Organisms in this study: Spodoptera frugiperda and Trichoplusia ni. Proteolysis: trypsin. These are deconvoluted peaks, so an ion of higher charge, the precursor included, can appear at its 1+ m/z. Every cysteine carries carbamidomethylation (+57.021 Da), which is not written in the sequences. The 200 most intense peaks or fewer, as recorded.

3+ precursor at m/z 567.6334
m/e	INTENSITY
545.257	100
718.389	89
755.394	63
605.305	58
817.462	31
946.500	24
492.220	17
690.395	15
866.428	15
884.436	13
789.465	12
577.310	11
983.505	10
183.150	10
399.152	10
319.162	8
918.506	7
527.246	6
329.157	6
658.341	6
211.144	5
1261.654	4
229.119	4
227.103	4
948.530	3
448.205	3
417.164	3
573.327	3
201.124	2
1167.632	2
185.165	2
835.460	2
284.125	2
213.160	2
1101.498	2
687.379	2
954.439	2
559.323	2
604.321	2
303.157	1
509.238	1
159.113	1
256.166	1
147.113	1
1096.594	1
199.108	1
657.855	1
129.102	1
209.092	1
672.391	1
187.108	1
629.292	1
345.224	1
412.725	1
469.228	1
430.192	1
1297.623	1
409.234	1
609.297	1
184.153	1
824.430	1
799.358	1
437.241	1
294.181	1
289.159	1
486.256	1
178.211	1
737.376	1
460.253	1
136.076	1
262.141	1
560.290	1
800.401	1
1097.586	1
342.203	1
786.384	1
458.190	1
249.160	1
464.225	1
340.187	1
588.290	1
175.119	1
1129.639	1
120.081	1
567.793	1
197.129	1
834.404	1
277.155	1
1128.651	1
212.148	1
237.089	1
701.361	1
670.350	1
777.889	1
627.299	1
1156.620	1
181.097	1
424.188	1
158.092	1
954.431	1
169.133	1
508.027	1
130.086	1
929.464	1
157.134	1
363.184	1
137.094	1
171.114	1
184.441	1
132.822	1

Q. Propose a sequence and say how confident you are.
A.
- RGDYILVEPIPEGDK | 99%

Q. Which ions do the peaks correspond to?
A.
- 129.102: y1-H2O
- 130.086: y1-NH3
- 136.076: imm(Y)
- 147.113: y1
- 183.150: internal PI-CO
- 184.153: internal PI-CO M+1
- 185.165: internal LV-CO
- 199.108: internal EP-CO
- 201.124: internal VE-CO
- 209.092: internal EP-H2O
- 211.144: internal PI
- 212.148: internal PI M+1
- 213.160: internal LV
- 227.103: internal EP
- 229.119: internal VE
- 249.160: internal YI-CO
- 262.141: y2
- 277.155: internal YI
- 284.125: internal PEG
- 303.157: b5²⁺
- 319.162: y3
- 329.157: b3
- 340.187: internal EPI
- 342.203: internal LVE
- 399.152: internal PEGD
- 409.234: b7²⁺
- 430.192: y4-H2O
- 437.241: internal EPIP
- 448.205: y4
- 464.225: a4
- 492.220: b4
- 527.246: y5-H2O
- 545.257: y5
- 577.310: a5
- 605.305: b5
- 658.341: y6
- 690.395: a6
- 701.361: b6-NH3
- 718.389: b6
- 755.394: y7
- 777.889: b14²⁺
- 789.465: a7
- 817.462: b7
- 866.428: y8-H2O
- 884.436: y8
- 918.506: a8
- 946.500: b8
- 983.505: y9
- 1096.594: y10

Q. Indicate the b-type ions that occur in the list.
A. b3, b4, b5, b6, b7, b8 and b14.

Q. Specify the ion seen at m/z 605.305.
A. The ion at m/z 605.305 is b5, corresponding to the first 5 residues (RGDYI), charge 1+.

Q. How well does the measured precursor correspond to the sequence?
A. Using the theoretical m/z of 567.6333, one obtains an error of +0.2 ppm.